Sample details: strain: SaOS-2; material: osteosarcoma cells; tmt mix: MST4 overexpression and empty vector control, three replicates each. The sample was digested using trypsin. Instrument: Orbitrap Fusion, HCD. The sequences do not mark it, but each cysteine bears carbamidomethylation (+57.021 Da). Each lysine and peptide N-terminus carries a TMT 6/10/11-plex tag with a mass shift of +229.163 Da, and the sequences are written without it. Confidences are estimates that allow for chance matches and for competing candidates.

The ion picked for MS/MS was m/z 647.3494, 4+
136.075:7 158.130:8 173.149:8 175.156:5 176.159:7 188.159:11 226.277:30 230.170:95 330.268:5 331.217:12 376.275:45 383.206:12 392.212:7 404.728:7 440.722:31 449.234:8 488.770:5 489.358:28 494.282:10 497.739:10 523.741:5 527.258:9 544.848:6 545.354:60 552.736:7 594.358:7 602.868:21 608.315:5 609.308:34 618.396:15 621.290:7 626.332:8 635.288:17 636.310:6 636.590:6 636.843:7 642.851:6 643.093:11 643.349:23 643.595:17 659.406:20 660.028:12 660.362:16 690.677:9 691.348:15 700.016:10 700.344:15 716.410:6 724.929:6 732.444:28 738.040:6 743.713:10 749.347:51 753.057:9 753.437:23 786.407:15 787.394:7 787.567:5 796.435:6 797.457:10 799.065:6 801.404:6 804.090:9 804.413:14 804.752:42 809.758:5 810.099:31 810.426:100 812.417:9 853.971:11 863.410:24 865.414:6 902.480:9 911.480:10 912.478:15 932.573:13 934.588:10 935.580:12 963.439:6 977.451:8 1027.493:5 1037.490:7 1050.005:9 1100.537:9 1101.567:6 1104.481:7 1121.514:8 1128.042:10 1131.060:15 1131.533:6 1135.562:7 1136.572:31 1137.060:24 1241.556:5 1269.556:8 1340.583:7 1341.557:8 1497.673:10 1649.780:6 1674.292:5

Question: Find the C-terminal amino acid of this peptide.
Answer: Lysine, written K.

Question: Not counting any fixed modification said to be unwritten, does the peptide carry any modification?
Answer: None to report.

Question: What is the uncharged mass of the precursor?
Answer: 2585.368 Da, obtained as 4 × (m/z − 1.00728).

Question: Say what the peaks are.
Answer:
376.275: y1+ +K
489.358: y2+ +L
618.396: y3+ +E
732.444: y4+ +N
545.354: y5++ +K
602.868: y6++ +D
659.406: y7++ +I
724.929: y8++ +M
753.437: y9++ +G
853.971: y11++ +NS
911.480: y12++ +D
660.028: y13+++ +R
331.217: b1+ +T
494.282: b2+ +Y
609.308: b3+ +D
383.206: b4++ +R
440.722: b5++ +D
497.739: b6++ +N
1269.556: b9+ +SGM
635.288: b9++
1497.673: b11+ +ID
749.347: b11++
700.016: b14+++ +KNE
594.358: y6-NH3++
716.410: y8-NH3++
902.480: y12-H2O++
863.410: b5-NH3+
977.451: b6-NH3+
1121.514: b8-NH3+
642.851: parent-H2O++++
643.093: parent-NH3++++
136.075: imm(Y)
230.170: cleaved tag
643.349: parent-NH3++++ isotope
643.595: parent-NH3++++ 2nd isotope
660.362: y13+++ isotope
700.344: b14+++ isotope

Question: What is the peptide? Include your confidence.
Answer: TYDRDNSGMIDKNELK [high]

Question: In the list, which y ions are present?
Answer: y1, y2, y3, y4, y5, y6, y7, y8, y9, y11, y12 and y13.

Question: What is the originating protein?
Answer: Programmed cell death protein 6 (PDCD6, O75340), residues 101 to 116.

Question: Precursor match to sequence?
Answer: The calculated m/z comes out at 647.3505, for an error of -1.7 ppm.

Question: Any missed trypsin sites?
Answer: The chain stayed uncut after R4 and K12, which makes 2.